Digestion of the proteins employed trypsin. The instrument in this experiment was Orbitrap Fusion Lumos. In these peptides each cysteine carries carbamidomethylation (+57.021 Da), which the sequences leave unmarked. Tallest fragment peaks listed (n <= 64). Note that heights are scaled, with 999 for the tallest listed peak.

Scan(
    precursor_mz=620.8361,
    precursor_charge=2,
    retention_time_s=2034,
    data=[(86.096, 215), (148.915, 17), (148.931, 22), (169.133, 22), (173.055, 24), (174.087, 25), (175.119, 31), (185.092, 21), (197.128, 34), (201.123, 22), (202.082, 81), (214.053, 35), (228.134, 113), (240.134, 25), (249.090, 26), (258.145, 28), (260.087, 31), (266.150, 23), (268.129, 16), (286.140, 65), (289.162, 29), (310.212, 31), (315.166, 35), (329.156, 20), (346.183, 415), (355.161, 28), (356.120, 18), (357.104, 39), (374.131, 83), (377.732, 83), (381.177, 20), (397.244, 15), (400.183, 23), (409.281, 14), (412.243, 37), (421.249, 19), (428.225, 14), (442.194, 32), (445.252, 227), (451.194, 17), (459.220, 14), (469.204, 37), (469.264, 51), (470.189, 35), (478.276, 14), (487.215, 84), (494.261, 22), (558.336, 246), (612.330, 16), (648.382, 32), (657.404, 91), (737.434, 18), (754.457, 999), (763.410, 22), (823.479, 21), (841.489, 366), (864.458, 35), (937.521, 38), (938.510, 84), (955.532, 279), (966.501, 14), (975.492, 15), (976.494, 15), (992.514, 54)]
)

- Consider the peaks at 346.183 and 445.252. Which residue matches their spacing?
  Gap 99.069: valine (V), residue mass 99.068.

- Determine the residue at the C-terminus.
  Residue: arginine (R).

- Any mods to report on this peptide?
  No, none.

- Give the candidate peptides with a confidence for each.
  #1 GDINSPVLVGGGR: 0.99

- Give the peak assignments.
  86.096 immonium L/I | 169.133 internal PV-CO | 173.055 b2 | 174.087 internal NS-CO | 175.119 y1 | 185.092 internal SP | 197.128 internal PV | 202.082 internal NS | 228.134 internal IN | 258.145 a3 | 268.129 b3-H2O | 286.140 b3 | 289.162 y3 | 310.212 internal PVL | 315.166 internal INS | 329.156 y4-NH3 | 346.183 y4 | 377.732 y8++ | 397.244 internal SPVL | 400.183 b4 | 409.281 internal PVLV | 412.243 y9-H2O++ | 421.249 y9++ | 428.225 y5-NH3 | 445.252 y5 | 459.220 a5 | 469.204 b5-H2O | 469.264 y10-H2O++ | 470.189 b5-NH3 | 487.215 b5 | 558.336 y6 | 657.404 y7 | 737.434 y8-NH3 | 754.457 y8 | 823.479 y9-H2O | 841.489 y9 | 937.521 y10-H2O | 938.510 y10-NH3 | 955.532 y10 | 992.514 b11-NH3

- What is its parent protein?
  Large ribosomal subunit protein uL4 (rplD, A0A0S3UJA6), residues 76 to 88.